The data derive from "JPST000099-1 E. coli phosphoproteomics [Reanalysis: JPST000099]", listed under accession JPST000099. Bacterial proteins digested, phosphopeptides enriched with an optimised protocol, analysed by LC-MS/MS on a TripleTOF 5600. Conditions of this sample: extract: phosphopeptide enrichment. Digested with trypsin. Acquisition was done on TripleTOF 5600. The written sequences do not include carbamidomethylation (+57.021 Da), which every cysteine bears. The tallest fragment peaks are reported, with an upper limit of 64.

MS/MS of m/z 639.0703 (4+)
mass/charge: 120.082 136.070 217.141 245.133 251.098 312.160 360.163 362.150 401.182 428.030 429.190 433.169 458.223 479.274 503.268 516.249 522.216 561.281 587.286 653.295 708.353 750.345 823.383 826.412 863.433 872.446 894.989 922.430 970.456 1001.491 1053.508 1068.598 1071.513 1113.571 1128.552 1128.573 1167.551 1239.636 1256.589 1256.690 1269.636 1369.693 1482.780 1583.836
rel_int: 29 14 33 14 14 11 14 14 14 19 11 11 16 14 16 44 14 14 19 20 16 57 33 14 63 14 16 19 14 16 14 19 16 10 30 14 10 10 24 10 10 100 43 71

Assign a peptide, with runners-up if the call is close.
1) MIDYTAAGFTLLQGAHLYAPEDR: very high

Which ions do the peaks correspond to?
120.08 (imm(F)), 217.14 (a2), 245.13 (b2), 360.16 (b3), 401.18 (y3-H2O), 516.25 (y4), 587.29 (y5), 750.35 (y6), 823.38 (b8), 863.43 (y7), 970.46 (b9), 1053.51 (y9-H2O), 1071.51 (y9), 1128.55 (y10), 1256.59 (y11), 1369.69 (y12), 1482.78 (y13), 1583.84 (y14)

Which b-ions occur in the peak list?
b2, b3, b8 and b9.

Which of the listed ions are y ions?
y4, y5, y6, y7, y9, y10, y11, y12, y13 and y14.